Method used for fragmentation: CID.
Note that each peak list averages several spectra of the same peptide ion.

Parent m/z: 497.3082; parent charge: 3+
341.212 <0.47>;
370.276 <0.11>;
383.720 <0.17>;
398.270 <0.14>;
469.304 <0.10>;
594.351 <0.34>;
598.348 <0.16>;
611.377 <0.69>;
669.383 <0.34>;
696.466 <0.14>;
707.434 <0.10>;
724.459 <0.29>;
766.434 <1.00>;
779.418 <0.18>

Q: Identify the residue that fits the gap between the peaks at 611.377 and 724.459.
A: The peaks are 113.082 apart, matching leucine or isoleucine (L/I) with residue mass 113.084.

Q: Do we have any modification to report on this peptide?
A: No modification to report.

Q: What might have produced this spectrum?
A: KGLVVNLPAEKPPK
Conf.: very strong, 99%

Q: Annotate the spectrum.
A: 341.212 is y3, 370.276 is a4, 383.720 is y7²⁺, 398.270 is b4, 469.304 is y4, 594.351 is b6-NH3, 598.348 is y5, 611.377 is b6, 669.383 is y6, 696.466 is a7, 707.434 is b7-NH3, 724.459 is b7, 766.434 is y7

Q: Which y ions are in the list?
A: y3, y4, y5, y6 and y7.

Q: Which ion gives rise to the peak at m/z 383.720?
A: The identity of the m/z 383.720 peak is y7²⁺: the last 7 residues (PAEKPPK), charge 2+.

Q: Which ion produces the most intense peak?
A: m/z 766.434 corresponds to y7, i.e. the last 7 residues (PAEKPPK), charge 1+.